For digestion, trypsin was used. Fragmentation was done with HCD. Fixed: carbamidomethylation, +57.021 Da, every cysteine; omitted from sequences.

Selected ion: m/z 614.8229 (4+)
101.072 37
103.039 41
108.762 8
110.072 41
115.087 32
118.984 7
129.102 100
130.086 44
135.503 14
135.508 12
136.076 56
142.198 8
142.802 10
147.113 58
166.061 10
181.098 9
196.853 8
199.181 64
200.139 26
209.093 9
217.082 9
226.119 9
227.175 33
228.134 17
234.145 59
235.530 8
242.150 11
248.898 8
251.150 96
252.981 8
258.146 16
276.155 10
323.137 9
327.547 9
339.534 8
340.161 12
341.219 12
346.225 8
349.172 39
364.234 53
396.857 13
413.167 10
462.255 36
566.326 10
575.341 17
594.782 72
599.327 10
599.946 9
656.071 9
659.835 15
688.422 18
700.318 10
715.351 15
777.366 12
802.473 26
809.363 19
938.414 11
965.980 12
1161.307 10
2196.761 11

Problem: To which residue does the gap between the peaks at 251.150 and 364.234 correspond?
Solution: A gap of 113.084 fits leucine or isoleucine (L/I), residue mass 113.084.

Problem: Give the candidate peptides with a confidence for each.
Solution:
  LHLHGYSHQDLQPQNILIDSK	99%

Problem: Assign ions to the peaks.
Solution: immonium Q 101.07, immonium H 110.07, y1-H2O 129.10, y1-NH3 130.09, immonium Y 136.08, y1 147.11, internal-IL-CO 199.18, internal-NI-CO 200.14, internal-QP 226.12, internal-IL 227.18, internal-NI 228.13, y2 234.15, internal-LQ 242.15, b2 251.15, internal-PQN 340.16, internal-NIL 341.22, b3-H2O 346.23, y3 349.17, b3 364.23, b10³⁺ 396.86, y4 462.26, internal-PQNIL 566.33, y5 575.34, b10²⁺ 594.78, y6 688.42, b12²⁺ 715.35, y7 802.47